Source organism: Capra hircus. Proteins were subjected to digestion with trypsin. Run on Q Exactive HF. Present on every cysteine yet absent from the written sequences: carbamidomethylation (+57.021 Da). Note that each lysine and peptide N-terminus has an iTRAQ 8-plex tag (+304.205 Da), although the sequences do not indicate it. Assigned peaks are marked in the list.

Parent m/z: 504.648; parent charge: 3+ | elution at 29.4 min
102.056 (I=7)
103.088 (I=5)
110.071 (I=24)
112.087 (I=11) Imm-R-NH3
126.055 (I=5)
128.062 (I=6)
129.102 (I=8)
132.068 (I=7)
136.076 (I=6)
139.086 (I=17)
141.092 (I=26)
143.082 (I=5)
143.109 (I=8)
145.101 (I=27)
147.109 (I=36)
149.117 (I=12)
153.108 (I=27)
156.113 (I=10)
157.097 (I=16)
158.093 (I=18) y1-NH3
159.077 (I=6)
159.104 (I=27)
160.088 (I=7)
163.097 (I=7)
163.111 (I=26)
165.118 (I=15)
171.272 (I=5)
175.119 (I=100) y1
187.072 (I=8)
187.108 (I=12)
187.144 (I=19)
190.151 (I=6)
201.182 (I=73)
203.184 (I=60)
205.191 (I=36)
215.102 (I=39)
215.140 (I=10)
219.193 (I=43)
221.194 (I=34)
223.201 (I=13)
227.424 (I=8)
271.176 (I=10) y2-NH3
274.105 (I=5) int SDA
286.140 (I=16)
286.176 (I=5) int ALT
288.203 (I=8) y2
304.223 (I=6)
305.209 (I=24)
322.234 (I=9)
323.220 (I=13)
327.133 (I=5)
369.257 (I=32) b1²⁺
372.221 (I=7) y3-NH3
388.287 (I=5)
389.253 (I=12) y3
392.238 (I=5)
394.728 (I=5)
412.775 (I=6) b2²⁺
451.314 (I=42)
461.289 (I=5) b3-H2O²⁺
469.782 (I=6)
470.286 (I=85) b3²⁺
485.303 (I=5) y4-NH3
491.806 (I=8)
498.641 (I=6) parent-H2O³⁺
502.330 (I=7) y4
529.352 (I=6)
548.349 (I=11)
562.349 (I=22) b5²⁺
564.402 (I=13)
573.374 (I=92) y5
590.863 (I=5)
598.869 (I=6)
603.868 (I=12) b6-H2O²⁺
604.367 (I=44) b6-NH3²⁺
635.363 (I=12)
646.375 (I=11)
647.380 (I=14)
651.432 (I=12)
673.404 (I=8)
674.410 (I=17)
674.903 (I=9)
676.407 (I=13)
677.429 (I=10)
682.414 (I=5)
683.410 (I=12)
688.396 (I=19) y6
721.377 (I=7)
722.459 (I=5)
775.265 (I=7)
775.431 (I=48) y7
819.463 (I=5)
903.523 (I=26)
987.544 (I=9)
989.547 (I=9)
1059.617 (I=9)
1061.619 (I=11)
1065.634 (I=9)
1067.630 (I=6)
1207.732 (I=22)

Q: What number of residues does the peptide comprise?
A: Residues: 8.

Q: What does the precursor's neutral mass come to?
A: First m/z − 1.00728, then × 3: 1510.922 Da.

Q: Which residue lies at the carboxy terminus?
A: Arginine [R].

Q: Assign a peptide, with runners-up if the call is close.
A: KSDALTLR
Match probability: 0.99

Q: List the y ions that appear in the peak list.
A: y1, y2, y3, y4, y5, y6 and y7.